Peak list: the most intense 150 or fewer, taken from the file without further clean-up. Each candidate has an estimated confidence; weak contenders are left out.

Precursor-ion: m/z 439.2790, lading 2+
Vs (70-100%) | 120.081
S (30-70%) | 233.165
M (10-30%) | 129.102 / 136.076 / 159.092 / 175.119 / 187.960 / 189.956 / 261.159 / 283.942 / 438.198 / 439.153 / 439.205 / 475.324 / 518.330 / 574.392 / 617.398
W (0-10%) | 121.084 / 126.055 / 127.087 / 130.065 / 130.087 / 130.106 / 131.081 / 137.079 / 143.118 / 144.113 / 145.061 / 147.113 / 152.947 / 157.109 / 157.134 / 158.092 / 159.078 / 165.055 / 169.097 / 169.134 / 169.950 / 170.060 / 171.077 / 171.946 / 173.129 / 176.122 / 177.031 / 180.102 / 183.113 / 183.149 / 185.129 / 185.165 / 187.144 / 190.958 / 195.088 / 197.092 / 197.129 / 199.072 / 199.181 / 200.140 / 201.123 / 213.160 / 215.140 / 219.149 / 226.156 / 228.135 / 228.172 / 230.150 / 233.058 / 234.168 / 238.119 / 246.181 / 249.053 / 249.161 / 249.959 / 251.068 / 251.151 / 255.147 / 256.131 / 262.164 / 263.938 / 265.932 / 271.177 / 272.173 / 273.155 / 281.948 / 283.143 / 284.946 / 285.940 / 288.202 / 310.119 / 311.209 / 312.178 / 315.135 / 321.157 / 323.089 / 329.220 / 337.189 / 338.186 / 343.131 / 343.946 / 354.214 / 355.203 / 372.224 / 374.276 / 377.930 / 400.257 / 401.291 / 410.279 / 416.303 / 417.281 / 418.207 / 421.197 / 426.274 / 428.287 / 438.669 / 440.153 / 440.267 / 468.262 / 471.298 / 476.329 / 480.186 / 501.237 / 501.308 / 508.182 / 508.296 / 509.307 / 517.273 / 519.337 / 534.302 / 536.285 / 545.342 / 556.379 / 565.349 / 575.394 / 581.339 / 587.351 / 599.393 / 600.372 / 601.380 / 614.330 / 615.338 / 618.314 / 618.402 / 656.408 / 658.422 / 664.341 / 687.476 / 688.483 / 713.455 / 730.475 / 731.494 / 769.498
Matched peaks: 120.081 [F immonium] | 121.084 [F immonium isotope] | 129.102 [y(1)-H2O+] | 130.087 [y(1)-NH3+] | 130.106 [y(1)-H2O+ isotope] | 147.113 [y(1)+] | 228.172 [y(2)-H2O+] | 233.165 [a(2)+] | 234.168 [a(2)+ isotope] | 246.181 [y(2)+] | 261.159 [b(2)+] | 262.164 [b(2)+ isotope] | 354.214 [internal VTK(carb)-H2O] | 372.224 [internal VTK(carb)] | 400.257 [y(3)-NH3+] | 417.281 [y(3)+] | 518.330 [y(4)+] | 519.337 [y(4)+ isotope] | 600.372 [y(5)-NH3+] | 601.380 [y(5)-NH3+ isotope] | 617.398 [y(5)+] | 618.402 [y(5)+ isotope] | 713.455 [y(6)-NH3+] | 730.475 [y(6)+]
Putative IDs:
1. FLVTK(carb)VK (very likely, 90%)
Molecular formula: C42H72N10O10; Monoisotopic mass: 876.5433 Da; Bond coverage: 6 of 6; Source protein: 60S ribosomal protein L6 (PTSG_06249, F2UCD2); Precursor neutral mass: 876.543 Da

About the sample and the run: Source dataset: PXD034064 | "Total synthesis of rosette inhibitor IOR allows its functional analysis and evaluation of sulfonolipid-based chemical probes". Digestion protease: trypsin.